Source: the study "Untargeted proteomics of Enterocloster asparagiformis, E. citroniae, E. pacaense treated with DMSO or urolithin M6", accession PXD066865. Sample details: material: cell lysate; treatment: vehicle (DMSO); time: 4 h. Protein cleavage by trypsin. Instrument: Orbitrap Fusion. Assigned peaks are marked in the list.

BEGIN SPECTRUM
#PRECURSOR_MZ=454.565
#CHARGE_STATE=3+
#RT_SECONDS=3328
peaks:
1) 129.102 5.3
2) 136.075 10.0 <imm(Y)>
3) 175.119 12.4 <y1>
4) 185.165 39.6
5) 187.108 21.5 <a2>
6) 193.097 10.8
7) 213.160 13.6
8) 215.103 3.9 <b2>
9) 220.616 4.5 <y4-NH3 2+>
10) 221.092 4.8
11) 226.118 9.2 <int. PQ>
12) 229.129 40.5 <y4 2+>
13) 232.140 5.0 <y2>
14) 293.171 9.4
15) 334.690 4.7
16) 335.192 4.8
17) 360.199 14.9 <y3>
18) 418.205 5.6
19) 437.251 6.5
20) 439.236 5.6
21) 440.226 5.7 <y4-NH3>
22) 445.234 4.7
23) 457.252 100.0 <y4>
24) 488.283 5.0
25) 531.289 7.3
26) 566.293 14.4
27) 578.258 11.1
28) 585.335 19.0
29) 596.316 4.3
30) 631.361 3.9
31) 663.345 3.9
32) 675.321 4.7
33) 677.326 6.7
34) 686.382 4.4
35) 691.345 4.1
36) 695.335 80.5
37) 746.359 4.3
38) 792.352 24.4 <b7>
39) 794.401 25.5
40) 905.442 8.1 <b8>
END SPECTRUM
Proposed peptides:
  DVNKYDGLPQGR [0.85]
  NVDKYDGIPQGR [0.15]
The fragments do not clearly separate these candidates.
Modified residues: none | Elemental formula: C58H92N18O20 | Calculated monoisotopic mass: 1360.6735 Da | Cleavages seen: 6 of 11 | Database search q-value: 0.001 | Organism: Enterocloster hominis | Precursor neutral mass: 1360.673 Da | Order not shown by the fragments: D1-V2, N3-G7